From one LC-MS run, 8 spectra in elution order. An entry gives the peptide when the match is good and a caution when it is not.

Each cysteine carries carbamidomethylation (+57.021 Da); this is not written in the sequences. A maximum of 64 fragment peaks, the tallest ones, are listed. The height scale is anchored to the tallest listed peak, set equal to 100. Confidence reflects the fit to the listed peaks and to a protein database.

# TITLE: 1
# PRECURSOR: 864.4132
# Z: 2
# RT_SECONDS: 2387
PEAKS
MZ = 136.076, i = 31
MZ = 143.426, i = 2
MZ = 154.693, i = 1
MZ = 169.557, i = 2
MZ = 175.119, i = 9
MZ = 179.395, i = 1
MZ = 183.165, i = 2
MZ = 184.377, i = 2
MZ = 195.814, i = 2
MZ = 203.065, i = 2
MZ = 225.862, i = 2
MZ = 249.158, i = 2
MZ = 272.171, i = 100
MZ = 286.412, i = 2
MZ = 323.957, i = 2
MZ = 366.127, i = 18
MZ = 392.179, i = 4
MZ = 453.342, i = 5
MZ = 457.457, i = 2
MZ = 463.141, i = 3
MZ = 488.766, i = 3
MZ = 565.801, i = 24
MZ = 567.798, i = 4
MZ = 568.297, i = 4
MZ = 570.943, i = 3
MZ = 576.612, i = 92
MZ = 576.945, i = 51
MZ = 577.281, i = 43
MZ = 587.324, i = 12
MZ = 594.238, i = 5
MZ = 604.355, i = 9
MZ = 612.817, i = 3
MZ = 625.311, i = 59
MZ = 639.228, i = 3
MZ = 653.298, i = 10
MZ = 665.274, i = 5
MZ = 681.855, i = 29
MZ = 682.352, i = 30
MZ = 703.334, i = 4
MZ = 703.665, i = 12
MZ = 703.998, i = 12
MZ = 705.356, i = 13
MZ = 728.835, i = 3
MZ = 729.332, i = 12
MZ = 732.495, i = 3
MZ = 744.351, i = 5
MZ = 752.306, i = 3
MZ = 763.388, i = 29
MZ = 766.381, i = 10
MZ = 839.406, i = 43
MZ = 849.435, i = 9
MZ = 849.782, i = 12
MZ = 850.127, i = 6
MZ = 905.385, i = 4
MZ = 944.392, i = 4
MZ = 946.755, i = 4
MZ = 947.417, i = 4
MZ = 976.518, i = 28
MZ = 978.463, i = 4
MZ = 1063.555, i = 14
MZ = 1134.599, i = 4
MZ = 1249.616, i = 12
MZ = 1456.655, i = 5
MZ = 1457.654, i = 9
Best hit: SDYIN(+0.98)ASPIIEHDPR (prob. 0.99)
Organism: Homo sapiens
Peak identities: 175.119 y_1, 272.171 y_2, 653.298 y_5, 766.381 y_6, 976.518 y_8, 488.766 y_8++, 1063.555 y_9, 1134.599 y_10, 567.798 y_10++, 1249.616 y_11, 625.311 y_11++, 681.855 y_12++, 763.388 y_13++, 203.065 b_2, 366.127 b_3, 594.238 b_5, 665.274 b_6, 752.306 b_7, 1456.655 b_13, 728.835 b_13++, 392.179 int(DYI), 705.356 int(PIIEHD), 136.076 imm. Y, 568.297 y_10++ isotope, 682.352 y_12++ isotope, 1457.654 b_13 isotope

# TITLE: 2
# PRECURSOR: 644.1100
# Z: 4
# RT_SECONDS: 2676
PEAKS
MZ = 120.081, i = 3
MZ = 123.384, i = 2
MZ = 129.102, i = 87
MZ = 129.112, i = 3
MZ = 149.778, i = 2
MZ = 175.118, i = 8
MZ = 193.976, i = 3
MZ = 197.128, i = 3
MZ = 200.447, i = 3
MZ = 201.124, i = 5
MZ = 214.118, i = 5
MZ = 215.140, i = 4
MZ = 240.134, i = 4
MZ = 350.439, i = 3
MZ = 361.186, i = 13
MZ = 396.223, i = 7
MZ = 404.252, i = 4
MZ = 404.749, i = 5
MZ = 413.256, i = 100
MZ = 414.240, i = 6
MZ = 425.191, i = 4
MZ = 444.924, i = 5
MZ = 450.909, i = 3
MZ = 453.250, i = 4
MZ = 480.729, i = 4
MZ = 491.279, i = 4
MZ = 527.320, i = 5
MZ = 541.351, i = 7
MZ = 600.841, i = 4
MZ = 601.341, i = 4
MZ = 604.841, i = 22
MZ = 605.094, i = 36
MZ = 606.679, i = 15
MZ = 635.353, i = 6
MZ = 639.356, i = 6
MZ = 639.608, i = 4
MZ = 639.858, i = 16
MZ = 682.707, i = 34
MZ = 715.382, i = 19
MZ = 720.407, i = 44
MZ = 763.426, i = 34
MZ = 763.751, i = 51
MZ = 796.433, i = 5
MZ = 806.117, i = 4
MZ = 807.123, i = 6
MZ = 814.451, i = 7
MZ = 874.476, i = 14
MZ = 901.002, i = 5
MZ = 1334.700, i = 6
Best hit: GVKEIDIAATLEHVRDQRPGLVR with an M+1 precursor (prob. 0.70) or GVKEIDIAATLEHVRDQ(+0.98)RPGLVR (prob. 0.20)
Organism: Homo sapiens
Peak identities (first sequence): 175.118 y_1, 541.351 y_5, 413.256 y_7++, 444.924 y_11+++, 606.679 y_16+++, 682.707 y_18+++, 720.407 y_19+++, 763.426 y_20+++, 806.117 y_21+++, 604.841 y_21++++, 414.240 b_4, 527.320 b_5, 874.476 b_16++, 404.749 y_7-NH3++, 901.002 y_16-NH3++, 396.223 b_4-H2O, 129.102 a_2, 639.356 precursor-H2O++++, 639.608 precursor-NH3++++, 197.128 int(TL-H2O), 215.140 int(TL), 605.094 y_21++++ isotope, 639.858 precursor-NH3++++ isotope

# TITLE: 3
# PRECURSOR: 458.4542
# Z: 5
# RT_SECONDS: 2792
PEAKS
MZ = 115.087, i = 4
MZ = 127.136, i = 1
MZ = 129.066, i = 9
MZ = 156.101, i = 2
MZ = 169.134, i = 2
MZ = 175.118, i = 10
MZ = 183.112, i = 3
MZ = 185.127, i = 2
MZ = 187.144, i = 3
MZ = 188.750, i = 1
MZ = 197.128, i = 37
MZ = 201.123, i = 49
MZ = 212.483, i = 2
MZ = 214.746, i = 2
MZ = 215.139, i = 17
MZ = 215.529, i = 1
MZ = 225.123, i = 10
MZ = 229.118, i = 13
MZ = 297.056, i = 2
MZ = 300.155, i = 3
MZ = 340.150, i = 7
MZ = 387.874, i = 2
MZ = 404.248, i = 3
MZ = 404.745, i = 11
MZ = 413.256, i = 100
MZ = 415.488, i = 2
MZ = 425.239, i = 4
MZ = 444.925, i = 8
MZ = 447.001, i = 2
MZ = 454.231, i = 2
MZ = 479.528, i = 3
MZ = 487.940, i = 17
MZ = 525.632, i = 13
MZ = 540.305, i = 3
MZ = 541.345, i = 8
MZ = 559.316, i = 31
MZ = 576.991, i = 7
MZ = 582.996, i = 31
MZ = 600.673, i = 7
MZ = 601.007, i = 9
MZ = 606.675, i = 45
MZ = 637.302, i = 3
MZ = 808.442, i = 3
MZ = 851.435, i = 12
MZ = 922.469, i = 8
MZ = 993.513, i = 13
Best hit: EIDIAATLEHVRDQRPGLVR (prob. 0.90)
Organism: Homo sapiens
Peak identities: 175.118 y_1, 541.345 y_5, 413.256 y_7++, 444.925 y_11+++, 487.940 y_12+++, 525.632 y_13+++, 559.316 y_14+++, 582.996 y_15+++, 606.675 y_16+++, 404.745 y_7-NH3++, 540.305 y_9-NH3++, 225.123 b_2-H2O, 340.150 b_3-H2O, 215.139 a_2, 185.127 int(IA), 201.123 int(ID-CO), 229.118 int(ID), 300.155 int(DIA)

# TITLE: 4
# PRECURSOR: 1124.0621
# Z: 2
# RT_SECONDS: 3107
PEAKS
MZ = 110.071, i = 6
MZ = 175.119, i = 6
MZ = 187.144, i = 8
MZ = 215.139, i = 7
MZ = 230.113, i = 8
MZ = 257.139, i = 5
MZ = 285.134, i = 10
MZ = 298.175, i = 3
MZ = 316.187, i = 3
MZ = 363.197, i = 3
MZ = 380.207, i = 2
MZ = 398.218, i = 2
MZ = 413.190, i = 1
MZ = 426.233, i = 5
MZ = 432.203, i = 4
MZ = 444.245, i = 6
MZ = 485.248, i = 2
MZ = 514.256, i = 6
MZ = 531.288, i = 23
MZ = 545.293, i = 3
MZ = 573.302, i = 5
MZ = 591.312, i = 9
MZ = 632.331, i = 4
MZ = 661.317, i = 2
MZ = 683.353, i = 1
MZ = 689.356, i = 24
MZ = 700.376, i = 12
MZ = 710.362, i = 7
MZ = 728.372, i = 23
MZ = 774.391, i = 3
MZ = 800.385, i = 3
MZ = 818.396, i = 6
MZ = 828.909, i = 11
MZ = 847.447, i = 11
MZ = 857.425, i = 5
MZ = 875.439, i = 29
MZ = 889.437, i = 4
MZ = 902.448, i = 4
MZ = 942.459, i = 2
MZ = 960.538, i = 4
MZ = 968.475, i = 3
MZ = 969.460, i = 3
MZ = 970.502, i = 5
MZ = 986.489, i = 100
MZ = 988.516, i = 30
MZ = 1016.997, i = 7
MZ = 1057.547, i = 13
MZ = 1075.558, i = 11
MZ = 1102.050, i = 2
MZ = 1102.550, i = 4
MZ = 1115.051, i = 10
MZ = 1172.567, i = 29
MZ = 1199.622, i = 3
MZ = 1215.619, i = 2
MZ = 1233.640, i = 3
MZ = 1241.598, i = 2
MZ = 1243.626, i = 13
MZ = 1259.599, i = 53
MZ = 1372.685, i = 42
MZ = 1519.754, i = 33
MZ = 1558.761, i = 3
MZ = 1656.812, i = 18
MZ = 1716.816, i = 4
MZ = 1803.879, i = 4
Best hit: TLTQFHFLSWPAEGTPASTR (prob. 0.99)
Organism: Homo sapiens
Peak identities: 175.119 y_1, 363.197 y_3, 531.288 y_5, 632.331 y_6, 689.356 y_7, 818.396 y_8, 889.437 y_9, 986.489 y_10, 1172.567 y_11, 1259.599 y_12, 1372.685 y_13, 1519.754 y_14, 1656.812 y_15, 828.909 y_15++, 1803.879 y_16, 902.448 y_16++, 1016.997 y_18++, 215.139 b_2, 316.187 b_3, 444.245 b_4, 591.312 b_5, 728.372 b_6, 875.439 b_7, 988.516 b_8, 1075.558 b_9, 1558.761 b_13, 514.256 y_5-NH3, 800.385 y_8-H2O, 968.475 y_10-H2O, 969.460 y_10-NH3, 1241.598 y_12-H2O, 298.175 b_3-H2O, 426.233 b_4-H2O, 573.302 b_5-H2O, 710.362 b_6-H2O, 857.425 b_7-H2O, 1057.547 b_9-H2O, 1243.626 b_10-H2O, 187.144 a_2, 700.376 a_6, 847.447 a_7, 1115.051 precursor-H2O++, 230.113 int(TQ), 257.139 int(FH-CO), 285.134 int(FH), 398.218 int(HFL), 413.190 int(QFH), 432.203 int(FHF), 485.248 int(HFLS), 110.071 imm. H

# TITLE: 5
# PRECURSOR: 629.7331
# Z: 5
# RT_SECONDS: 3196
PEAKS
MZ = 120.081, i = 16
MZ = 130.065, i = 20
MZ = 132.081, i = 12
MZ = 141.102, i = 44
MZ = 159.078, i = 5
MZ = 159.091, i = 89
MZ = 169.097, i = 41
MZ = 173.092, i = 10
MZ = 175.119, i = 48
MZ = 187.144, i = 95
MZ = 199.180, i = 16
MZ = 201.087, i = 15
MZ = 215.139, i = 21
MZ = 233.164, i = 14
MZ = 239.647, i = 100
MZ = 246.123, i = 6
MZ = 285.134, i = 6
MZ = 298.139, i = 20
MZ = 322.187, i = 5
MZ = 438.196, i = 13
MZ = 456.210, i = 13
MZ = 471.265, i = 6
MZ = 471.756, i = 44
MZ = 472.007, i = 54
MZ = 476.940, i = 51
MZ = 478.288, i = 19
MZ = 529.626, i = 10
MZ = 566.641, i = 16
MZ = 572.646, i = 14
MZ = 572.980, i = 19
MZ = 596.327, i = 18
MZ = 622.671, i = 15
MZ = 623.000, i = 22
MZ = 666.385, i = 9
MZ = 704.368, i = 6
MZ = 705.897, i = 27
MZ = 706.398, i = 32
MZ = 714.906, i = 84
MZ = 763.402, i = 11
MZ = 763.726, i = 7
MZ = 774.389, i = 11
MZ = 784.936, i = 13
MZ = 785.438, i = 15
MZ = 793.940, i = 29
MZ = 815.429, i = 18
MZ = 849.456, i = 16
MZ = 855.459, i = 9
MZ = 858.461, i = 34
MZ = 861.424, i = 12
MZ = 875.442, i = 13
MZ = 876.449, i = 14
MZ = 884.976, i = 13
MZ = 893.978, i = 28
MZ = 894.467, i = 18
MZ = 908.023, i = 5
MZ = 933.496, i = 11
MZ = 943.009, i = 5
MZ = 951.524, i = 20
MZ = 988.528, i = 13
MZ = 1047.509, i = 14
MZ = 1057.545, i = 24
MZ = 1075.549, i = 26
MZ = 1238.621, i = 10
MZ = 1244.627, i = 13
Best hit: TLTQFHFLSWPAEGTPASTRPLLDFRR (prob. 0.90)
Organism: Homo sapiens
Peak identities: 175.119 y_1, 478.288 y_3, 239.647 y_3++, 706.398 y_5, 666.385 y_11++, 714.906 y_12++, 476.940 y_12+++, 793.940 y_14++, 529.626 y_14+++, 858.461 y_15++, 572.646 y_15+++, 893.978 y_16++, 596.327 y_16+++, 215.139 b_2, 875.442 b_7, 988.528 b_8, 1075.549 b_9, 705.897 y_12-H2O++, 784.936 y_14-H2O++, 849.456 y_15-H2O++, 884.976 y_16-H2O++, 933.496 y_17-H2O++, 1057.545 b_9-H2O, 187.144 a_2, 141.102 int(PA-CO), 159.078 int(GT), 169.097 int(PA), 173.092 int(AE-CO), 201.087 int(AE), 285.134 int(FH), 298.139 int(PAE), 456.210 int(PAEGT), 120.081 imm. F, 159.091 imm. W, 572.980 y_15+++ isotope, 785.438 y_14-H2O++ isotope, 876.449 b_7 isotope

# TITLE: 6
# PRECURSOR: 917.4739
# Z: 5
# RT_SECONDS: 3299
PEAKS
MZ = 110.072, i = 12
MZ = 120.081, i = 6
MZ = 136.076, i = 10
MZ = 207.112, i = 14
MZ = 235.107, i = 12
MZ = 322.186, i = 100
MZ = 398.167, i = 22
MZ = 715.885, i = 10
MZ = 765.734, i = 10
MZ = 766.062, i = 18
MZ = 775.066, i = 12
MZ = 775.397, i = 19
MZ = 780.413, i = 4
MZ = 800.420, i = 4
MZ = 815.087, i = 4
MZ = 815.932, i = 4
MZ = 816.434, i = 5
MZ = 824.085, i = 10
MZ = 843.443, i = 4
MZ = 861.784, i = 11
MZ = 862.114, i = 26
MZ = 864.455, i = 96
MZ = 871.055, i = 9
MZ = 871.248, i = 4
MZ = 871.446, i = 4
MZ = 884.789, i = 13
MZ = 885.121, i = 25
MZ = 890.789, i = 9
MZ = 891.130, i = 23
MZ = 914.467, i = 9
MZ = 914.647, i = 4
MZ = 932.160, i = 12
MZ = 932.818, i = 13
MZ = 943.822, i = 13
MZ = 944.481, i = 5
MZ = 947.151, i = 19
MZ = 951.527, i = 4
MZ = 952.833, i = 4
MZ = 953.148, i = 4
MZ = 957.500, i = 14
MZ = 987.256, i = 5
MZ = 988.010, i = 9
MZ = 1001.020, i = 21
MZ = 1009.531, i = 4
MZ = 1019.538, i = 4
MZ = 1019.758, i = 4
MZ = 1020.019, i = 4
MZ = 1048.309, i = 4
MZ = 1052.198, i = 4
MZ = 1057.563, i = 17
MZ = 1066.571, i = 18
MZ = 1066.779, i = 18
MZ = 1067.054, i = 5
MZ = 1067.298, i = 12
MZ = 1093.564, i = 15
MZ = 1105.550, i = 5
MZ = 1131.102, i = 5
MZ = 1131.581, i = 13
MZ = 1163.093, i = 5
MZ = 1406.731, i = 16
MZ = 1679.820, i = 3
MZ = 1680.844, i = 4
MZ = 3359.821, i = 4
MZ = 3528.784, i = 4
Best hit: SFYLKNVQTQETRTLTQFHFLSWPAEGTPASTRPLLDFR (prob. 0.90)
Organism: Homo sapiens
Peak identities: 322.186 y_2, 715.885 y_13++, 780.413 y_14++, 815.932 y_15++, 864.455 y_16++, 957.500 y_17++, 1001.020 y_18++, 1057.563 y_19++, 1131.102 y_20++, 235.107 b_2, 398.167 b_3, 1020.019 b_17++, 1093.564 b_18++, 775.066 b_19+++, 824.085 b_20+++, 861.784 b_21+++, 890.789 b_22+++, 952.833 b_23+++, 1679.820 b_14-NH3, 207.112 a_2, 110.072 imm. H, 120.081 imm. F, 136.076 imm. Y, 775.397 b_19+++ isotope, 816.434 y_15++ isotope, 862.114 b_21+++ isotope, 891.130 b_22+++ isotope

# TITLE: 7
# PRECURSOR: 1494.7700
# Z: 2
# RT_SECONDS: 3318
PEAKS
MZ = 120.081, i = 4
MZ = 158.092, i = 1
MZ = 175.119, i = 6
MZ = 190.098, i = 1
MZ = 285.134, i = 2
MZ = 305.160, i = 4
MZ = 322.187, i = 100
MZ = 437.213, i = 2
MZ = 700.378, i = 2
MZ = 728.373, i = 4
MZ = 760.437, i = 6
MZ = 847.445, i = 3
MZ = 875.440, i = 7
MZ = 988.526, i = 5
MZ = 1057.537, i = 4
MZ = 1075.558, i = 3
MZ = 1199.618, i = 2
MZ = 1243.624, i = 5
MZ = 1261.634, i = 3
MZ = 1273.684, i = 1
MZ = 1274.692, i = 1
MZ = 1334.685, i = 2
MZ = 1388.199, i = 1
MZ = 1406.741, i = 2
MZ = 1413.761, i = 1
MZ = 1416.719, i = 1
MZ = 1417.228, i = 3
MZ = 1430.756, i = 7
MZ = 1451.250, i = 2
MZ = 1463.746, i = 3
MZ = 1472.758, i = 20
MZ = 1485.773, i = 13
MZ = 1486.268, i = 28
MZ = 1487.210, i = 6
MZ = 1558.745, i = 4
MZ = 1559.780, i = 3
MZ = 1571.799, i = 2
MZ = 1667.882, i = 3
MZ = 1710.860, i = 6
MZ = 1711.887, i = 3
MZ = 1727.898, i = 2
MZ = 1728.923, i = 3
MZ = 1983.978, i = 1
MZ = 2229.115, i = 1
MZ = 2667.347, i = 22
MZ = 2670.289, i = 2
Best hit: TLTQFHFLSWPAEGTPASTRPLLDFR (prob. 0.90)
Organism: Homo sapiens
Peak identities: 175.119 y_1, 322.187 y_2, 437.213 y_3, 760.437 y_6, 1430.756 y_13, 1727.898 y_16, 1199.618 y_21++, 728.373 b_6, 875.440 b_7, 988.526 b_8, 1075.558 b_9, 1261.634 b_10, 2229.115 b_20, 2667.347 b_24, 158.092 y_1-NH3, 305.160 y_2-NH3, 1413.761 y_13-NH3, 1710.860 y_16-NH3, 1983.978 y_18-NH3, 1243.624 b_10-H2O, 700.378 a_6, 847.445 a_7, 1485.773 precursor-H2O++, 1486.268 precursor-NH3++, 285.134 int(FH), 120.081 imm. F

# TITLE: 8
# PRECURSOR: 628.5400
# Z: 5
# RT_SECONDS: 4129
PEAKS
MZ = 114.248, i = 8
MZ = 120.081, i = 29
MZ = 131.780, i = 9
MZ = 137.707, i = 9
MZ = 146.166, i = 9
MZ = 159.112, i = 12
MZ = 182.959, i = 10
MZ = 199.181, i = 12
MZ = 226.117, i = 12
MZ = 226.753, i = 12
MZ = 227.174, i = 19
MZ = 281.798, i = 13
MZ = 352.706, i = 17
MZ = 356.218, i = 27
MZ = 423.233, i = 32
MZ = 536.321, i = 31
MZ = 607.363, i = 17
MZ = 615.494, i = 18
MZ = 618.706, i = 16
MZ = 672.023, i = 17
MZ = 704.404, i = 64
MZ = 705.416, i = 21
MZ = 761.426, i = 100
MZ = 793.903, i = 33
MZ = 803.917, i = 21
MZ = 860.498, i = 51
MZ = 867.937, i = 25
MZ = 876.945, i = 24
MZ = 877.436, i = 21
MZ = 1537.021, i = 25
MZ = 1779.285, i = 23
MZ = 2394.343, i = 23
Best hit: LLEILAEHVHMSSGSFINISVVGPALTFR with an M+1 precursor (prob. 0.50) or LLEILAEHVHMSSGSFIN(+0.98)ISVVGPALTFR (prob. 0.40)
Organism: Homo sapiens
Peak identities (first sequence): 423.233 y_3, 536.321 y_4, 607.363 y_5, 704.404 y_6, 352.706 y_6++, 761.426 y_7, 860.498 y_8, 227.174 b_2, 356.218 b_3, 793.903 b_15-H2O++, 199.181 a_2, 226.117 int(GPA), 120.081 imm. F

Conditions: Biological source: Homo sapiens. The digestion used trypsin. Fragment ions were generated by HCD.